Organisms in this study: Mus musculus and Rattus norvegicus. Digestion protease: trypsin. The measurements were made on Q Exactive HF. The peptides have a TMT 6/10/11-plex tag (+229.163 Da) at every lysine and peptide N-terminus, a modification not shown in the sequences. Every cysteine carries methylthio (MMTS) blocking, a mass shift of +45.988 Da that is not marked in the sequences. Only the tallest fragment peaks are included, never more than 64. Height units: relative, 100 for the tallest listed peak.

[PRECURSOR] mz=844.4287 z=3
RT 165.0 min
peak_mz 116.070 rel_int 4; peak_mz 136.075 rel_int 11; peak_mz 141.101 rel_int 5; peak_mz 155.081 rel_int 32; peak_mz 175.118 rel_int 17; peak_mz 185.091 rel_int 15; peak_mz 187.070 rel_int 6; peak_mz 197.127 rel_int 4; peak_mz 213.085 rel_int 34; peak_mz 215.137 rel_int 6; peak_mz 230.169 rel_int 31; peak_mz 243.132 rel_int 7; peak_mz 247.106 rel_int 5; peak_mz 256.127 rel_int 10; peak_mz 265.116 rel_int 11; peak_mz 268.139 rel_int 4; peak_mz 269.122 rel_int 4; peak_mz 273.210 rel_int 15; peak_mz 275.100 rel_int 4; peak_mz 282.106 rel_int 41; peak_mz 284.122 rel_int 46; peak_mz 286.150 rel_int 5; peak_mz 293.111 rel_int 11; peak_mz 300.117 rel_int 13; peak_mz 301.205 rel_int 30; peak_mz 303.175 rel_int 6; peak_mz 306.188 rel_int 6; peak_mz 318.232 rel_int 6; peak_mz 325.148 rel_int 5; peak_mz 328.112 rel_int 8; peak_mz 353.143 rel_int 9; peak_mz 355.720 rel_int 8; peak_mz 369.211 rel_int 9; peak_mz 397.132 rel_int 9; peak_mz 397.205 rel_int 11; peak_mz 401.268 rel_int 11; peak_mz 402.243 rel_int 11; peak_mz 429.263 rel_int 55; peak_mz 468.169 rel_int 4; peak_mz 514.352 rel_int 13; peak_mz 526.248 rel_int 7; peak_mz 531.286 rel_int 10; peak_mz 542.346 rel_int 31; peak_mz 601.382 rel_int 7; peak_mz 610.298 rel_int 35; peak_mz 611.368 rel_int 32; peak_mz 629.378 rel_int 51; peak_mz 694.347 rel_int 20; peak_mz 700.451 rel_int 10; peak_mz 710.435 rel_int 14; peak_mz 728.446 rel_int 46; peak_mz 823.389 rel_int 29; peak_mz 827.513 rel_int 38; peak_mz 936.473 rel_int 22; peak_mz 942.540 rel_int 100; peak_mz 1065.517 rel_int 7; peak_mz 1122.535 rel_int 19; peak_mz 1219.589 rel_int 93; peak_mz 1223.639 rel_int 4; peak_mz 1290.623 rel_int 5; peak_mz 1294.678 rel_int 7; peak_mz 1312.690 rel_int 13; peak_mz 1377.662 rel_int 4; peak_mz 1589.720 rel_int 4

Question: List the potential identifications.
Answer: AQLSVVDPDSAPGEIEYEVQR (near certain, 99%)

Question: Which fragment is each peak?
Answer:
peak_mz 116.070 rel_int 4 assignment ?; peak_mz 136.075 rel_int 11 assignment Y immonium; peak_mz 141.101 rel_int 5 assignment ?; peak_mz 155.081 rel_int 32 assignment int PG; peak_mz 175.118 rel_int 17 assignment y1; peak_mz 185.091 rel_int 15 assignment int DP-CO; peak_mz 187.070 rel_int 6 assignment int GE; peak_mz 197.127 rel_int 4 assignment ?; peak_mz 213.085 rel_int 34 assignment int DP; peak_mz 215.137 rel_int 6 assignment int EI-CO; peak_mz 230.169 rel_int 31 assignment whole tag; peak_mz 243.132 rel_int 7 assignment int EI; peak_mz 247.106 rel_int 5 assignment ?; peak_mz 256.127 rel_int 10 assignment int SAP; peak_mz 265.116 rel_int 11 assignment int EY-CO; peak_mz 268.139 rel_int 4 assignment ?; peak_mz 269.122 rel_int 4 assignment ?; peak_mz 273.210 rel_int 15 assignment a1; peak_mz 275.100 rel_int 4 assignment int EY-H2O; peak_mz 282.106 rel_int 41 assignment int PDS-H2O; peak_mz 284.122 rel_int 46 assignment int PGE; peak_mz 286.150 rel_int 5 assignment y2-NH3; peak_mz 293.111 rel_int 11 assignment int EY; peak_mz 300.117 rel_int 13 assignment int PDS; peak_mz 301.205 rel_int 30 assignment b1; peak_mz 303.175 rel_int 6 assignment y2; peak_mz 306.188 rel_int 6 assignment ?; peak_mz 318.232 rel_int 6 assignment ?; peak_mz 325.148 rel_int 5 assignment ?; peak_mz 328.112 rel_int 8 assignment int DPD; peak_mz 353.143 rel_int 9 assignment ?; peak_mz 355.720 rel_int 8 assignment ?; peak_mz 369.211 rel_int 9 assignment ?; peak_mz 397.132 rel_int 9 assignment ?; peak_mz 397.205 rel_int 11 assignment int PGEI; peak_mz 401.268 rel_int 11 assignment a2; peak_mz 402.243 rel_int 11 assignment y3; peak_mz 429.263 rel_int 55 assignment b2; peak_mz 468.169 rel_int 4 assignment ?; peak_mz 514.352 rel_int 13 assignment a3; peak_mz 526.248 rel_int 7 assignment int PGEIE; peak_mz 531.286 rel_int 10 assignment y4; peak_mz 542.346 rel_int 31 assignment b3; peak_mz 601.382 rel_int 7 assignment a4; peak_mz 610.298 rel_int 35 assignment y10^2+; peak_mz 611.368 rel_int 32 assignment b4-H2O; peak_mz 629.378 rel_int 51 assignment b4; peak_mz 694.347 rel_int 20 assignment y5; peak_mz 700.451 rel_int 10 assignment a5; peak_mz 710.435 rel_int 14 assignment b5-H2O; peak_mz 728.446 rel_int 46 assignment b5; peak_mz 823.389 rel_int 29 assignment y6; peak_mz 827.513 rel_int 38 assignment b6; peak_mz 936.473 rel_int 22 assignment y7; peak_mz 942.540 rel_int 100 assignment b7; peak_mz 1065.517 rel_int 7 assignment y8; peak_mz 1122.535 rel_int 19 assignment y9; peak_mz 1219.589 rel_int 93 assignment y10; peak_mz 1223.639 rel_int 4 assignment b10-H2O; peak_mz 1290.623 rel_int 5 assignment y11; peak_mz 1294.678 rel_int 7 assignment b11-H2O; peak_mz 1312.690 rel_int 13 assignment b11; peak_mz 1377.662 rel_int 4 assignment y12; peak_mz 1589.720 rel_int 4 assignment y14

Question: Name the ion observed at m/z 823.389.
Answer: The peak at m/z 823.389 is the ion y6, which here means the last 6 residues (EYEVQR), charge 1+.

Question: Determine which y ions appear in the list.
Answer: y1, y2, y3, y4, y5, y6, y7, y8, y9, y10, y11, y12 and y14.

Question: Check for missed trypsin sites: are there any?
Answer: It has none.